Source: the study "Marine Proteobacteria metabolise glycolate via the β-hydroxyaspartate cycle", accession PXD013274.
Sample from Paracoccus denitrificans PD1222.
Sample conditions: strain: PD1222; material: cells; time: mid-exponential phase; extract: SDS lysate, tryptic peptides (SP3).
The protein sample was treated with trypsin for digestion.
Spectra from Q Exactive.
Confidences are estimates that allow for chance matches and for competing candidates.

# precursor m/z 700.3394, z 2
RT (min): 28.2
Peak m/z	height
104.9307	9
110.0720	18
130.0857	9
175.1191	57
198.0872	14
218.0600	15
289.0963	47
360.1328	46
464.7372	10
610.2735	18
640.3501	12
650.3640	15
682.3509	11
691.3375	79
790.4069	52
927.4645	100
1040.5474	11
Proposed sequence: GC(cam)AAIHVSSGGLDR (0.99)
Formula: C56H94N20O20S
Calculated mass: 1398.6674 Da
Cleavages seen: 7 of 13
Protein's organism: Paracoccus denitrificans
Peak identities: 175.1191 y1; 691.3375 y7; 790.4069 y8; 927.4645 y9; 1040.5474 y10; 218.0600 b2; 289.0963 b3; 360.1328 b4; 610.2735 b6; 110.0720 immonium H